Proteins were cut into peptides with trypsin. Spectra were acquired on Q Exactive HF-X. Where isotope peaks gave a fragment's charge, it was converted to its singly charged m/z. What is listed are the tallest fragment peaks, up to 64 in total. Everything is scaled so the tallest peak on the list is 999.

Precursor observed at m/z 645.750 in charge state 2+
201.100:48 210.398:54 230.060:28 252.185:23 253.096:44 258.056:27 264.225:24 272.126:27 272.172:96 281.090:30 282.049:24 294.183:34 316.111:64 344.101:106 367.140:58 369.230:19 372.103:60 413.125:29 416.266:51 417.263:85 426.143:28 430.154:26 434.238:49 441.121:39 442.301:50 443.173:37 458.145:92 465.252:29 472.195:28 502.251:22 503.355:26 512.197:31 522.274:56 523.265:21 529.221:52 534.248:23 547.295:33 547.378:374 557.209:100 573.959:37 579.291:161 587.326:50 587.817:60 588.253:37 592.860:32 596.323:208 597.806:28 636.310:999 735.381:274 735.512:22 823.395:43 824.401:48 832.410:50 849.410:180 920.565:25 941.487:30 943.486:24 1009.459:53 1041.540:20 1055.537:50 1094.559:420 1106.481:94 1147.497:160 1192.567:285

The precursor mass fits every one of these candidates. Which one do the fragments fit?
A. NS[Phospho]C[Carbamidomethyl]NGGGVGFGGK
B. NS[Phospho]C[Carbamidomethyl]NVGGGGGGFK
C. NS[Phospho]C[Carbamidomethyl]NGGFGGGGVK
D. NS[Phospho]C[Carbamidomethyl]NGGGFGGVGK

(B)

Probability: 99%
Fragment annotation: 282.049 -> b2; 294.183 -> y2; 344.101 -> b3-H3PO4; 458.145 -> b4-H3PO4; 465.252 -> y5; 522.274 -> y6; 557.209 -> b5-H3PO4; 579.291 -> y7; 636.310 -> y8; 735.381 -> y9; 832.410 -> y10-NH3; 849.410 -> y10; 1009.459 -> y11